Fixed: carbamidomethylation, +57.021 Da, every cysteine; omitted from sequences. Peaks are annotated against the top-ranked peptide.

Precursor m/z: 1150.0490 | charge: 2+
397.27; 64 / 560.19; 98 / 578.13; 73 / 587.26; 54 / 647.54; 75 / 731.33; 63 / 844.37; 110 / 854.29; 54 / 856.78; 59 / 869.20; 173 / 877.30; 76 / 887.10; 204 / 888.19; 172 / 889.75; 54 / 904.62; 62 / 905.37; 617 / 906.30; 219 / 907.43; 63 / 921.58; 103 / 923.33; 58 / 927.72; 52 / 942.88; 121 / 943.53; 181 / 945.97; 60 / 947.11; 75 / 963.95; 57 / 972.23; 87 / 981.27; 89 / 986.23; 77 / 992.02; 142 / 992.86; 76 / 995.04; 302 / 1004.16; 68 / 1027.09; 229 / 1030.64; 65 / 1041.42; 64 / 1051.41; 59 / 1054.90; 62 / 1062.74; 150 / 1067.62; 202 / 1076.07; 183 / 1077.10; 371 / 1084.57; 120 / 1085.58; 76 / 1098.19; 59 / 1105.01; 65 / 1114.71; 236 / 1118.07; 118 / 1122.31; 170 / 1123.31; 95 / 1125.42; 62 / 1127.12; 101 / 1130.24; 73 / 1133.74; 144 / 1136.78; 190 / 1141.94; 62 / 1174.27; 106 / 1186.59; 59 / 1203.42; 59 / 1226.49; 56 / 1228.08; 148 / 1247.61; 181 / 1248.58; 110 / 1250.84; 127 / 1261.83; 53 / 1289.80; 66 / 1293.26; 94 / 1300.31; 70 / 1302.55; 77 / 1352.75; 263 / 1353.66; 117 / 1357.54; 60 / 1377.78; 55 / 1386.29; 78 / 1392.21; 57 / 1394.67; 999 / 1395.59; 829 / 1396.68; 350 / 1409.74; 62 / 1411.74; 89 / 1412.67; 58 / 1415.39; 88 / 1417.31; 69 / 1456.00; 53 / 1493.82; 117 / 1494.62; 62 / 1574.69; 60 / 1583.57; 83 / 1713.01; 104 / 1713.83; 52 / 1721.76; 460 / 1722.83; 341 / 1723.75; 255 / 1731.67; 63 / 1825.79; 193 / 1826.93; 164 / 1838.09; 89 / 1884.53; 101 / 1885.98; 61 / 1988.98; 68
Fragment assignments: 587.26 [y4+]; 1041.42 [y8+]; 1226.49 [y10+]; 1394.67 [y12+]; 1493.82 [y13+]; 1721.76 [y15+]; 942.88 [y16++]; 578.13 [b5+]; 905.37 [b8+]; 1583.57 [b15+]; 1713.01 [b16+]; 1825.79 [b17+]; 1988.98 [b18+]; 995.04 [b18++]; 397.27 [b4-H2O+]; 560.19 [b5-H2O+]; 877.30 [a8+]; 906.30 [b8+ M+1]; 1395.59 [y12+ M+1]; 1713.83 [b16+ M+1]; 1722.83 [y15+ M+1]; 1826.93 [b17+ M+1]
First choice: EEGVYPMVPAGKPIDEIYYE (very high)
Modified residues: none; Chemical formula: C106H155N21O34S; Precursor mass error: +3.0 ppm; Bond coverage: 10 of 19; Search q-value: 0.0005; Observed mass: 2298.083 Da; Order not fixed by the main ion series: E1-V4, P6-M7, P9-A10, G11-K12, P13-D15, Y19-E20

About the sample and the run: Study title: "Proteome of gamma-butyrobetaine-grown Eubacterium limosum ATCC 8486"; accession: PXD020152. In terms of species, the sample is from Eubacterium limosum. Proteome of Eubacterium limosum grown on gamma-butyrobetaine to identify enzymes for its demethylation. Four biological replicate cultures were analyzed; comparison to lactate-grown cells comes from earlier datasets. The sample: strain: ATCC 8486; genome: CP019962.1; material: cells; treatment: gamma-butyrobetaine as growth substrate; dose: 50 mM; medium: defined anaerobic low salt medium. Proteins were proteolysed with trypsin. Data acquired on Orbitrap Fusion. The fragment scans are low resolution (about ±0.5 m/z).